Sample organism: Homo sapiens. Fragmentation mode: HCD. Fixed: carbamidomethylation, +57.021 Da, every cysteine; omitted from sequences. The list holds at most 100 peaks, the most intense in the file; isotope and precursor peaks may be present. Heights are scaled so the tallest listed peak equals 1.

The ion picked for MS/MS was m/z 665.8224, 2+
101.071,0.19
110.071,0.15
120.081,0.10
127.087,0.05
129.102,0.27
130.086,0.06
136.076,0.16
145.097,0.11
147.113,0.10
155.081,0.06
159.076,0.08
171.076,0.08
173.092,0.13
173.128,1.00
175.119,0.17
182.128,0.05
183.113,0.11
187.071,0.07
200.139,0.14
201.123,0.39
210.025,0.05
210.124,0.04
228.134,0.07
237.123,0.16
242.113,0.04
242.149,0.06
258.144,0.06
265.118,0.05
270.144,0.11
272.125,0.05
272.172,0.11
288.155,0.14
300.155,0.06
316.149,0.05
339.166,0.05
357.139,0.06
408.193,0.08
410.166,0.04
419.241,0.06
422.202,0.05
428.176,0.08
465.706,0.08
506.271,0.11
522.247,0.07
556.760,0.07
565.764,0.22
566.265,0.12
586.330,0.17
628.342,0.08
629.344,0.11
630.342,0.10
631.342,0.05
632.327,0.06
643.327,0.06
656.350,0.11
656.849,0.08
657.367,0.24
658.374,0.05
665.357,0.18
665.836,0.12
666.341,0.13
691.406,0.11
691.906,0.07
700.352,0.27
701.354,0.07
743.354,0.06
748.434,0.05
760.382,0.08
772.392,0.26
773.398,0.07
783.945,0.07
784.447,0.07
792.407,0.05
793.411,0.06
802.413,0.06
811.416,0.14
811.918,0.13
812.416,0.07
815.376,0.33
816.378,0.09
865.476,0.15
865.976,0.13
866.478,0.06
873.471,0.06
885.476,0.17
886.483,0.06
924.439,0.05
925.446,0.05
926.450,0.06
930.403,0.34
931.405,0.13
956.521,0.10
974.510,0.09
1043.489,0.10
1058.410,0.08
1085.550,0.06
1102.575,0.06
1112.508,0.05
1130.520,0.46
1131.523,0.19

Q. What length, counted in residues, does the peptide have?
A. 12 amino acid residues.

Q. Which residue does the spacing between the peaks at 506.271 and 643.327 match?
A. Between the peaks lies a gap of 137.056, matching histidine (H), for which the residue mass is 137.059.

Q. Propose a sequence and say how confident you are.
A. TVSLDN(+0.98)GHSFPR
ID confidence: 0.99

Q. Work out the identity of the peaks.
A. 173.128 a2 | 1130.520 y10 | 201.123 b2 | 930.403 y8 | 815.376 y7 | 700.352 y6 | 565.764 y10++ | 1131.523 y10 isotope | 175.119 y1 | 110.071 Imm-H | 288.155 b3 | 931.405 y8 isotope | 566.265 y10++ isotope | 272.172 y2 | 506.271 y4 | 270.144 b3-H2O | 183.113 b2-H2O | 1043.489 y9 | 120.081 Imm-F | 816.378 y7 isotope | 408.193 y7++ | 465.706 y8++ | 556.760 y10-H2O++ | 701.354 y6 isotope | 522.247 y9++ | 643.327 y5 | 419.241 y3 | 316.149 int SLD | 1112.508 y10-H2O